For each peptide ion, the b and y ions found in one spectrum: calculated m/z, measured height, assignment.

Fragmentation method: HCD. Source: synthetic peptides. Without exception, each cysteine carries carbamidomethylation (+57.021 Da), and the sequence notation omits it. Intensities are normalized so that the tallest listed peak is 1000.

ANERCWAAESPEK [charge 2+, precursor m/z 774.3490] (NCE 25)
(147.11,300) (y1)
(373.21,840) (y3)
(460.24,1000) (y4)
(471.23,50) (b4)
(589.28,90) (y5)
(617.29,260) (y10^2)
(660.32,100) (y6)
(701.30,50) (b12^2)
(888.38,200) (b7)
(959.42,230) (b8)
(1088.46,990) (b9)
(1175.49,840) (b10)
(1401.59,80) (b12)

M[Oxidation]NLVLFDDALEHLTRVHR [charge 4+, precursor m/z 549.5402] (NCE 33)
(175.12,310) (y1)
(262.09,400) (b2)
(306.85,30) (y7^3)
(312.18,20) (y2)
(334.70,20) (y5^2)
(375.17,390) (b3)
(387.56,100) (y9^3)
(391.24,90) (y6^2)
(411.25,80) (y3)
(449.58,70) (y11^3)
(459.77,380) (y7^2)
(474.24,190) (b4)
(487.92,30) (y12^3)
(524.29,450) (y8^2)
(536.95,80) (y13^3)
(574.64,110) (y14^3)
(580.84,520) (y9^2)
(587.32,100) (b5)
(616.35,540) (y10^2)
(668.40,20) (y5)
(673.87,590) (y11^2)
(731.38,1000) (y12^2)
(804.92,910) (y13^2)
(861.46,400) (y14^2)
(910.99,70) (y15^2)

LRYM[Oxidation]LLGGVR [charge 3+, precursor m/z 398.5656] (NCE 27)
(175.12,60) (y1)
(270.19,20) (b2)
(274.19,10) (y2)
(290.65,140) (b4^2)
(331.21,50) (y3)
(347.19,30) (b5^2)
(388.23,1000) (y4)
(433.26,80) (b3)
(501.31,210) (y5)
(540.80,20) (y9^2)
(580.29,290) (b4)
(614.40,40) (y6)
(693.38,300) (b5)

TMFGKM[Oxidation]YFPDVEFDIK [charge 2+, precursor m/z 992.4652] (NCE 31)
(147.11,280) (y1)
(233.10,390) (b2)
(260.20,510) (y2)
(375.22,180) (y3)
(380.16,80) (b3)
(437.19,30) (b4)
(522.29,290) (y4)
(565.28,120) (b5)
(651.33,200) (y5)
(712.32,160) (b6)
(750.40,250) (y6)
(774.38,90) (y12^2)
(802.89,140) (y13^2)
(875.38,170) (b7)
(876.42,220) (y14^2)
(962.48,1000) (y8)
(1022.45,330) (b8)
(1109.55,350) (y9)
(1234.53,40) (b10)
(1272.61,290) (y10)
(1419.65,140) (y11)

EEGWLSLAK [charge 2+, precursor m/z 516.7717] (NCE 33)
(147.11,250) (y1)
(218.15,370) (y2)
(259.09,90) (b2)
(316.11,20) (b3)
(331.23,170) (y3)
(359.22,20) (y6^2)
(418.27,800) (y4)
(531.35,1000) (y5)
(717.43,110) (y6)
(774.45,510) (y7)
(903.49,50) (y8)

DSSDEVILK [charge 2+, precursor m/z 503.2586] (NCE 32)
(147.11,590) (y1)
(203.07,510) (b2)
(260.20,660) (y2)
(290.10,20) (b3)
(373.28,440) (y3)
(402.23,20) (y7^2)
(405.13,30) (b4)
(472.35,260) (y4)
(534.17,60) (b5)
(601.39,410) (y5)
(633.24,40) (b6)
(716.42,590) (y6)
(803.45,1000) (y7)
(890.48,60) (y8)

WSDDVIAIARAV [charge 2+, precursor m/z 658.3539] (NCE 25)
(118.09,10) (y1)
(189.12,30) (y2)
(274.12,200) (b2)
(345.22,120) (y3)
(389.15,70) (b3)
(416.26,480) (y4)
(504.17,180) (b4)
(529.35,330) (y5)
(564.30,120) (b10^2)
(599.81,120) (b11^2)
(600.38,950) (y6)
(603.24,320) (b5)
(713.47,1000) (y7)
(716.33,150) (b6)
(787.36,90) (b7)
(812.54,140) (y8)
(900.45,70) (b8)
(927.56,110) (y9)
(971.48,20) (b9)
(1042.59,340) (y10)
(1127.58,20) (b10)
(1129.62,230) (y11)

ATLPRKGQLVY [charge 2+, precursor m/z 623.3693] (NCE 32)
(173.09,470) (b2)
(182.08,190) (y1)
(281.15,200) (y2)
(286.18,150) (b3)
(426.76,100) (b8^2)
(480.78,280) (y8^2)
(483.30,200) (b9^2)
(532.83,350) (b10^2)
(537.33,130) (y9^2)
(539.33,80) (b5)
(587.85,50) (y10^2)
(667.42,120) (b6)
(707.41,40) (y6)
(724.45,60) (b7)
(852.51,350) (b8)
(863.51,40) (y7)
(960.56,1000) (y8)
(965.59,310) (b9)
(1064.66,80) (b10)
(1073.65,170) (y9)

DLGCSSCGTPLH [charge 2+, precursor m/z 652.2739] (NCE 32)
(156.08,880) (y1)
(229.12,490) (b2)
(269.16,80) (y2)
(286.14,190) (b3)
(342.66,10) (y6^2)
(366.21,1000) (y3)
(386.18,10) (y7^2)
(429.69,10) (y8^2)
(446.17,60) (b4)
(467.26,90) (y4)
(509.71,80) (y9^2)
(524.28,210) (y5)
(533.20,20) (b5)
(538.22,30) (y10^2)
(620.23,10) (b6)
(684.31,220) (y6)
(771.35,350) (y7)
(858.38,650) (y8)
(1018.41,110) (y9)
(1075.43,470) (y10)

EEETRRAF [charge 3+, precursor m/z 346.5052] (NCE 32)
(166.09,406) (y1)
(237.12,88) (y2)
(275.17,143) (y4^2)
(325.69,1000) (y5^2)
(390.21,879) (y6^2)
(393.22,220) (y3)
(436.71,417) (b7^2)
(454.73,539) (y7^2)

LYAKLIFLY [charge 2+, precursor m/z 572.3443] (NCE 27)
(182.08,770) (y1)
(277.15,170) (b2)
(295.17,270) (y2)
(348.19,30) (b3)
(425.27,60) (b7^2)
(442.23,40) (y3)
(476.29,40) (b4)
(481.81,20) (b8^2)
(589.37,120) (b5)
(702.45,240) (b6)
(796.50,50) (y6)
(849.52,1000) (b7)
(867.53,470) (y7)
(962.61,550) (b8)
(1030.60,130) (y8)